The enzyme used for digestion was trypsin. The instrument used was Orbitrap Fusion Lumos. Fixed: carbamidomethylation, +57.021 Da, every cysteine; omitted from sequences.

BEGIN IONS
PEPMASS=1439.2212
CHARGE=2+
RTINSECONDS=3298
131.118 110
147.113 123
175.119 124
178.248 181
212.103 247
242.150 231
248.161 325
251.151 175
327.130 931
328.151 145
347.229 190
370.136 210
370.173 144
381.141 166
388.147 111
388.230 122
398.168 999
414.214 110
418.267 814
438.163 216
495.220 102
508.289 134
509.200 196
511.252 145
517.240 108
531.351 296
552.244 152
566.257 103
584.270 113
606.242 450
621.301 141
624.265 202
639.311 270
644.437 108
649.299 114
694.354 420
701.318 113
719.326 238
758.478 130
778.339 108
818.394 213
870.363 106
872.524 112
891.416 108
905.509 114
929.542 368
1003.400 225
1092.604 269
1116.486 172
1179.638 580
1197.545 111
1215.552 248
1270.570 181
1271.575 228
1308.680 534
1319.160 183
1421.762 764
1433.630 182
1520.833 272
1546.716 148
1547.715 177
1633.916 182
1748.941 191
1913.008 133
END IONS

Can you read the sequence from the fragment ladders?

The uncharged mass of the precursor at m/z 1439.2212 (2+) is 2876.428 Da.

y ions: C-terminus first, starting mass water plus a proton (19.018):
y1 147.113: +128.095 = K
y2 248.161: +101.048 = T
y3 347.229: +99.068 = V
y4 418.267: +71.038 = A
y5 531.351: +113.084 = L/I
y6 644.437: +113.086 = L/I
y7 758.478: +114.041 = N
y8 872.524: +114.046 = N
y9 929.542: +57.018 = G
y10 1092.604: +163.062 = Y
y11 1179.638: +87.034 = S
y12 1308.680: +129.042 = E
y13 1421.762: +113.082 = L/I
y14 1520.833: +99.071 = V
y15 1633.916: +113.083 = L/I
y16 1748.941: +115.025 = D
From the last y ion to the intact peptide (MH+): 1128.49 = an unresolved gap

b ladder, starting at 1.007 for a proton, read from the N-terminus:
b2 242.150: +241.143 = a mass that would fit L/I + Q
b? 639.311: +397.161 = an unresolved gap

Joining the ladders at b 639.311 and y 1748.941: 490.19 = an unresolved gap

Sequence with mass gaps: [241.143 Da][397.161 Da][490.19 Da]DLVLESYGNNLLAVTK. I and L are not distinguished.

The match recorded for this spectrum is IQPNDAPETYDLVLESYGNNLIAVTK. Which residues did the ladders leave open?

IQ weighs 241.143, for the gap of 241.143.
PNDA weighs 397.160, for the gap of 397.161.
PETY weighs 490.206, for the gap of 490.19.
Peptide mass: 2876.444 Da (calculated).

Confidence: 90%
Assigned peaks: 398.17 -> int PNDA, 327.13 -> int PND, 418.27 -> y4, 1421.76 -> y13, 1179.64 -> y11, 1308.68 -> y12, 606.24 -> int PETYD, 929.54 -> y9, 248.16 -> y2, 531.35 -> y5, 1520.83 -> y14, 639.31 -> b6, 1092.60 -> y10, 212.10 -> int PN, 719.33 -> int PETYDL, 242.15 -> b2, 624.27 -> int PNDAPE, 1748.94 -> y16, 347.23 -> y3, 1633.92 -> y15, 328.15 -> int PET, 621.30 -> b6-18, 758.48 -> y7, 147.11 -> y1, 872.52 -> y8, 644.44 -> y6, 495.22 -> int PNDAP